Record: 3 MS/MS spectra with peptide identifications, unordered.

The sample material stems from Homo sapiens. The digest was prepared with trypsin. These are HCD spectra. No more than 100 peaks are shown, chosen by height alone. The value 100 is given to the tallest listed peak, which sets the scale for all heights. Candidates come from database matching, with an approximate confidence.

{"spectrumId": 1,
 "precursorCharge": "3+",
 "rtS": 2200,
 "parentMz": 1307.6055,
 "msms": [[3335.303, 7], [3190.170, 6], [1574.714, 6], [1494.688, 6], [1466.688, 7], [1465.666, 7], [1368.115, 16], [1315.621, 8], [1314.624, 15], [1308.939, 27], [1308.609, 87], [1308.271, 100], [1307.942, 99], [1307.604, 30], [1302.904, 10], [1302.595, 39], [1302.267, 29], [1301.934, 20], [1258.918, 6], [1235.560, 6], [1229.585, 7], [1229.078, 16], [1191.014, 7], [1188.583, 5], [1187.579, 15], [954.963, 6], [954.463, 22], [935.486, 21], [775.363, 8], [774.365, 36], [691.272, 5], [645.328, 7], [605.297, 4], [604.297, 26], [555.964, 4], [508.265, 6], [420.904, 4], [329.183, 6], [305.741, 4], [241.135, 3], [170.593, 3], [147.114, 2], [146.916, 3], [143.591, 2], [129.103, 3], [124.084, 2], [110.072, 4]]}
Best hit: DRVHHEPQLSDKVHNDAQSFDYDHDAFLGAEEAK [90%]
Explained intensity: 79%
Ion assignments: 110.072 [Imm-H] | 129.103 [y1-H2O] | 147.114 [y1] | 329.183 [y3-H2O] | 508.265 [b4] | 604.297 [y6] | 605.297 [y6 13C] | 645.328 [b5] | 774.365 [b6] | 775.363 [b6 13C] | 935.486 [y9] | 954.463 [b16²⁺] | 954.963 [b16²⁺ 13C] | 1187.579 [y11] | 1188.583 [y11 13C] | 1301.934 [precursor-NH3³⁺] | 1302.267 [precursor-NH3³⁺ 13C] | 1302.595 [precursor-NH3³⁺ 13C2] | 1307.604 [precursor³⁺] | 1307.942 [precursor³⁺ 13C] | 1308.271 [precursor³⁺ 13C2] | 1308.609 [precursor³⁺ 13C3] | 1314.624 [b11] | 1315.621 [b11 13C] | 1465.666 [y13]

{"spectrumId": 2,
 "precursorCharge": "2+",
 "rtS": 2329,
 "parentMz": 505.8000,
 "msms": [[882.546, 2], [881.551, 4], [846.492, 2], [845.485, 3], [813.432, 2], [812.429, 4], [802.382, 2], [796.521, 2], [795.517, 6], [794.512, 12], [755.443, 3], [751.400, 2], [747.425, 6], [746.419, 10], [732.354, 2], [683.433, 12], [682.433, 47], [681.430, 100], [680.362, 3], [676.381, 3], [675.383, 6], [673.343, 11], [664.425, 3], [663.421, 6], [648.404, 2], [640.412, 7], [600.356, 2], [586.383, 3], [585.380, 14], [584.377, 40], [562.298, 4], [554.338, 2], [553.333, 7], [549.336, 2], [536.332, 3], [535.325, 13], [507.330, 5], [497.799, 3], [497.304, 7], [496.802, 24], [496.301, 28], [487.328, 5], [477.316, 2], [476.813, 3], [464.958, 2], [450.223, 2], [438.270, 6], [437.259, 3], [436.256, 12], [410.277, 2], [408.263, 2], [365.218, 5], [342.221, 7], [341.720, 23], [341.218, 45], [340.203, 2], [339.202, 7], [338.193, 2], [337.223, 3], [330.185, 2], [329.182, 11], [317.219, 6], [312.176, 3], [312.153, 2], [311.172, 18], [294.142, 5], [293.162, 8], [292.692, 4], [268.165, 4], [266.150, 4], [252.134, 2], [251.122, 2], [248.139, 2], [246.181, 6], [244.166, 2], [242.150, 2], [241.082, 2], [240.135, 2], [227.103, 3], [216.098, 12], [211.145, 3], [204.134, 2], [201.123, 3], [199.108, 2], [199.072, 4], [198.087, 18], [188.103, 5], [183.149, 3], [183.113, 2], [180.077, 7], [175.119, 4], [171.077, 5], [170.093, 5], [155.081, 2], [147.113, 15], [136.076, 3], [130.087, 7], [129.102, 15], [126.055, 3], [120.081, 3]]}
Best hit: QSLPPGLAVK picked at isotope +1 [90%]
Explained intensity: 80%
Ion assignments: 129.102 [y1-H2O] | 130.087 [y1-NH3] | 147.113 [y1] | 155.081 [internal-PG] | 183.113 [internal-SL-H2O] | 183.149 [internal-LP-CO] | 188.103 [a2] | 198.087 [b2-H2O] | 199.072 [b2-NH3] | 201.123 [internal-SL] | 211.145 [internal-LP] | 216.098 [b2] | 242.150 [internal-GLA] | 244.166 [y5²⁺] | 246.181 [y2] | 252.134 [internal-PPG] | 268.165 [internal-PGL] | 292.692 [y6²⁺] | 311.172 [b3-H2O] | 312.153 [b3-NH3] | 312.176 [b3-H2O 13C] | 317.219 [y3] | 329.182 [b3] | 330.185 [b3 13C] | 339.202 [internal-PGLA] | 340.203 [internal-PGLA 13C] | 341.218 [y7²⁺] | 341.720 [y7²⁺ 13C] | 342.221 [y7²⁺ 13C2] | 365.218 [internal-LPPG] | 436.256 [internal-PPGLA] | 437.259 [internal-PPGLA 13C] | 438.270 [internal-PGLAV] | 487.328 [y5] | 496.301 [precursor-H2O²⁺] | 496.802 [precursor-H2O²⁺ 13C] | 497.304 [precursor-H2O²⁺ 13C2] | 535.325 [internal-PPGLAV] | 536.332 [internal-PPGLAV 13C] | 562.298 [b6-H2O] | 584.377 [y6] | 585.380 [y6 13C] | 586.383 [y6 13C2] | 675.383 [b7-H2O] | 676.381 [b7-H2O 13C] | 681.430 [y7] | 682.433 [y7 13C] | 683.433 [y7 13C2] | 746.419 [b8-H2O] | 747.425 [b8-H2O 13C] | 794.512 [y8] | 795.517 [y8 13C] | 796.521 [y8 13C2] | 845.485 [b9-H2O] | 846.492 [b9-H2O 13C] | 881.551 [y9]

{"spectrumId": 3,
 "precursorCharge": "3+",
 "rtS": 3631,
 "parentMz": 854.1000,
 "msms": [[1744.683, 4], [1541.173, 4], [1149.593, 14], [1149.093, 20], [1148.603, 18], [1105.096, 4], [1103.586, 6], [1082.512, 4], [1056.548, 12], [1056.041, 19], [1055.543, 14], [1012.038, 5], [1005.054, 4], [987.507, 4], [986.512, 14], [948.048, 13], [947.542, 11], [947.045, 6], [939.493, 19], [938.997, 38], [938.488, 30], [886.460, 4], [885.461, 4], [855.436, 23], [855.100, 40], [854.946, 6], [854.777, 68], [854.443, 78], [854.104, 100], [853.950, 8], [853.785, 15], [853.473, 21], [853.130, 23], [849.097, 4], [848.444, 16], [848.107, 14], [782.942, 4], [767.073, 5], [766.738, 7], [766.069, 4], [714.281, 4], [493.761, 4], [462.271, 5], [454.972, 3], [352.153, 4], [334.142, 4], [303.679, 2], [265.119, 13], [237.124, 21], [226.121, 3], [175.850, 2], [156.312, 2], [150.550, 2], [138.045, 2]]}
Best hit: TYSVSFPM(ox)FSKIAVTGTGAHPAFK [90%]
Explained intensity: 66%
Ion assignments: 237.124 [a2] | 265.119 [b2] | 334.142 [b3-H2O] | 352.153 [b3] | 462.271 [y4] | 493.761 [y10²⁺] | 766.069 [y22³⁺] | 848.107 [precursor-H2O³⁺] | 848.444 [precursor-H2O³⁺ 13C] | 854.104 [precursor³⁺] | 854.443 [precursor³⁺ 13C] | 854.777 [precursor³⁺ 13C2] | 885.461 [y9] | 886.460 [y9 13C] | 938.488 [y18²⁺] | 938.997 [y18²⁺ 13C] | 939.493 [y18²⁺ 13C2] | 986.512 [y10] | 987.507 [y10 13C] | 1012.038 [y19²⁺] | 1055.543 [y20²⁺] | 1056.041 [y20²⁺ 13C] | 1056.548 [y20²⁺ 13C2] | 1105.096 [y21²⁺] | 1148.603 [y22²⁺]